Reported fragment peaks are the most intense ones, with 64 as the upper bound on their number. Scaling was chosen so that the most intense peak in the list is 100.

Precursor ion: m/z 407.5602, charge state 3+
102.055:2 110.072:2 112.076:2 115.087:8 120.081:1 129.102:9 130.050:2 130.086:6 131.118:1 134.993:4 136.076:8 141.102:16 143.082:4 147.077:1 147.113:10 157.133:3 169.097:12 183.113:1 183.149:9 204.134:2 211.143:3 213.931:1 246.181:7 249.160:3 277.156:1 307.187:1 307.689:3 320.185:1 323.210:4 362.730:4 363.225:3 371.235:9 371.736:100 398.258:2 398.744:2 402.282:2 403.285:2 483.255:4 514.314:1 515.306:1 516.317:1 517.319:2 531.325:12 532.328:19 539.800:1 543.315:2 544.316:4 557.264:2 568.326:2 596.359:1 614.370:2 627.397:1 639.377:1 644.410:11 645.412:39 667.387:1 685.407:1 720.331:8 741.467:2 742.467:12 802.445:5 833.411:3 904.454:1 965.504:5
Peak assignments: y1 +K (147.113) | y2 +V (246.181) | y5 +RPD (614.370) | y5^2 (307.689) | y7 +ST (802.445) | y8 +Y (965.504) | y8^2 (483.255) | y9^2 +I (539.800) | b2 +AA (143.082) | y1-18 (129.102) | y1-17 (130.086) | y5-18 (596.359) | a2 (115.087) | Imm-Y (136.076)
Proposed sequence: AAIYSTRPDVK
Probability correct: 99%
Modifications: none
Molecular formula: C54H89N15O17
Precursor mass error: +2.2 ppm
Explained intensity: 18%
Cleavages seen: 6 of 10
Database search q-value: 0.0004
Source protein: Gamma-adducin (Add3, Q9QYB5)
Organism: Mus musculus
Precursor neutral mass: 1219.659 Da
Termini: one end was not made by the enzyme
Order not fixed by the main ion series: S5-T6, R7-D9

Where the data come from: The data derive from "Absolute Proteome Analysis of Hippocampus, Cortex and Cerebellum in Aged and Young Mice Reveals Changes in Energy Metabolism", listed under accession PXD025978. The sample was sourced from Mus musculus. Cleavage enzyme: trypsin. Spectra from Q Exactive HF, fragmentation method HCD.